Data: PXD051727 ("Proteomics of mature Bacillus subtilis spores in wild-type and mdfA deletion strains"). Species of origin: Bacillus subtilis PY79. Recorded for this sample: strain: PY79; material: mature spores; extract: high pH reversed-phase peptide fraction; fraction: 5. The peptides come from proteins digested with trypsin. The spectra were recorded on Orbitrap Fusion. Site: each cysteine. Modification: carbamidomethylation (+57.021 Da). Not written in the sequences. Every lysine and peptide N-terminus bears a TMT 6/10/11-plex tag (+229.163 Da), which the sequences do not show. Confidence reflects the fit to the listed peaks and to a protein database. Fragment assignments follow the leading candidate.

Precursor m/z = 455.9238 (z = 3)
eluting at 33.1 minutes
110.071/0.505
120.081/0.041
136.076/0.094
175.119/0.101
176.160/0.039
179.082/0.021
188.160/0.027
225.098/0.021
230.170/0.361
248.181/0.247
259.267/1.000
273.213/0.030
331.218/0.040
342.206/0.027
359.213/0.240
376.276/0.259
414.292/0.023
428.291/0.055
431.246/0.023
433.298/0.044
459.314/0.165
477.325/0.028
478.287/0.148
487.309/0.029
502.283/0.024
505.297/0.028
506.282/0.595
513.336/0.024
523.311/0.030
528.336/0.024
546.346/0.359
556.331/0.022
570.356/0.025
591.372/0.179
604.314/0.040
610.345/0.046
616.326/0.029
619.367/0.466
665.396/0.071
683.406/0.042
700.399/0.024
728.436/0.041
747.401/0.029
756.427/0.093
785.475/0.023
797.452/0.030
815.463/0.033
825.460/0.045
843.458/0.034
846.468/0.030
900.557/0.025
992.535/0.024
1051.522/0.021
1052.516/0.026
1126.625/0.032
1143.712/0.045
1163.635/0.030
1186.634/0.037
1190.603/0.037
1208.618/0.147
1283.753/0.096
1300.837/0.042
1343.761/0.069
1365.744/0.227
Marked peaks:
110.071 Imm-H
120.081 Imm-F
225.098 int(HS)
230.170 whole tag
331.218 a1
359.213 b1
376.276 y1
459.314 y2-CH4SO
478.287 a2
506.282 b2
523.311 y2
546.346 y3-CH4SO
591.372 a3
610.345 y3
619.367 b3
683.406 y4-CH4SO
728.436 a4
747.401 y4
756.427 b4
815.463 a5
843.458 b5
Top candidate: EFIHSM[Oxidation]K - very strong
Mods: oxidation on M6
Calculated monoisotopic mass: 1364.7528 Da
Error: -2.4 ppm
Intensity explained: 55%
Bonds covered: 6 of 6
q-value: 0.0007
Precursor neutral mass: 1364.750 Da
Residues whose order the peaks leave open: none